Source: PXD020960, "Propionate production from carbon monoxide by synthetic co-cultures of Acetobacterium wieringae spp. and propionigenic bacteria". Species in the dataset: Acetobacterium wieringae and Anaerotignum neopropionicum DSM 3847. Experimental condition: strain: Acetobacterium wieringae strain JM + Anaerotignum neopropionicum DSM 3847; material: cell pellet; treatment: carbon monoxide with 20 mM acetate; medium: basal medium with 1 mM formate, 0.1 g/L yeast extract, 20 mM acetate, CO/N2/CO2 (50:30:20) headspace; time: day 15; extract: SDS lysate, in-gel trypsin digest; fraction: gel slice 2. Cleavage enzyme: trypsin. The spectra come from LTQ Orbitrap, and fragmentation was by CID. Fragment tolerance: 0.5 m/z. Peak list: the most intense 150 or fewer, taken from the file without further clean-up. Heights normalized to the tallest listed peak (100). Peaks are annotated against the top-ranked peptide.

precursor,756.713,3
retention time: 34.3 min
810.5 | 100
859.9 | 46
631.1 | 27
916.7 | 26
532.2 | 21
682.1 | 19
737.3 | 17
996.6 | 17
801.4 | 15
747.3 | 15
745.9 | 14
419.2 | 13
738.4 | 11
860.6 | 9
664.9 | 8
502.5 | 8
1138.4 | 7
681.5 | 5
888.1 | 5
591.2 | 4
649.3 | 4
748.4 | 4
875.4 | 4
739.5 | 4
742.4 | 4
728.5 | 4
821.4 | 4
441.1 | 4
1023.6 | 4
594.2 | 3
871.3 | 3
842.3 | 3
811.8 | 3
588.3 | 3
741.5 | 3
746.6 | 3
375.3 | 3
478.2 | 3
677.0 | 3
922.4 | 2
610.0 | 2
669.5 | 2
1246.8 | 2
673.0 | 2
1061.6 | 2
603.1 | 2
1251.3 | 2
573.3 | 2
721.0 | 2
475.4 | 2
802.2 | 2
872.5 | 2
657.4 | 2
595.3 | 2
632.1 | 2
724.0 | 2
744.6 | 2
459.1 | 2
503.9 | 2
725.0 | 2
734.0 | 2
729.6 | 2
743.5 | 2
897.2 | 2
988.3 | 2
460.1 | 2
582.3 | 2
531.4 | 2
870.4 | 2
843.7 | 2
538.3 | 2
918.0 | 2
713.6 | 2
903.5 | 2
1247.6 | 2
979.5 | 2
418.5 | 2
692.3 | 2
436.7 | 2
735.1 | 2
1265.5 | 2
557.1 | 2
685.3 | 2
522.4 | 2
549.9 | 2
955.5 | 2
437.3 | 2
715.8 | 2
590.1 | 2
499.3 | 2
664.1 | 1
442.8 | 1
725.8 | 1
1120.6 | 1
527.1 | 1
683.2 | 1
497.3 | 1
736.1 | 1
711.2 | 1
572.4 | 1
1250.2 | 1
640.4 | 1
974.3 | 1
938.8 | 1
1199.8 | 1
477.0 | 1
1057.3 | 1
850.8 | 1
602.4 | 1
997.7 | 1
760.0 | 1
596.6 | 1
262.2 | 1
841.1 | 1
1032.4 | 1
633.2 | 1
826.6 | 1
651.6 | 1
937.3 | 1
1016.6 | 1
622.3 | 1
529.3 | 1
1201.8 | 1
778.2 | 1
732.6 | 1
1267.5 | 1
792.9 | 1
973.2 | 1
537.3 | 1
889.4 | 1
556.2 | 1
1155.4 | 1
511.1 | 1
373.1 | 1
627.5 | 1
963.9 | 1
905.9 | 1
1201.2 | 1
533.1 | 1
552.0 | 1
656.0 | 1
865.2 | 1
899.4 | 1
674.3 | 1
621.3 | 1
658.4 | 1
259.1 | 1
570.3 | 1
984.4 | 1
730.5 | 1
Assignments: 475.4 -> y(4); 588.3 -> y(5); 875.4 -> y(8); 682.1 -> y(12)^2+; 810.5 -> y(14)^2+; 859.9 -> y(15)^2+; 916.7 -> y(16)^2+; 996.6 -> y(17)^2+; 664.9 -> y(17)^3+; 649.3 -> b(5); 742.4 -> y(7)-H2O; 801.4 -> y(14)-H2O^2+; 419.2 -> b(3)-H2O; 532.2 -> b(4)-H2O; 631.1 -> b(5)-H2O; 737.3 -> y(13)-H2O^2+ or y(13)-NH3^2+; 745.9 -> y(13)^2+ or b(12)-H2O^2+; 533.1 -> b(4)-H2O M+1; 632.1 -> b(5)-H2O M+1; 743.5 -> y(7)-H2O M+1
Suggested sequence: EFC[Carbamidomethyl]LVEQPYVKDGDLTVQK [99%]
Share of listed intensity explained: 56%; Backbone bonds with an ion: 8 of 18; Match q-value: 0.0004; Precursor neutral mass: 2267.117 Da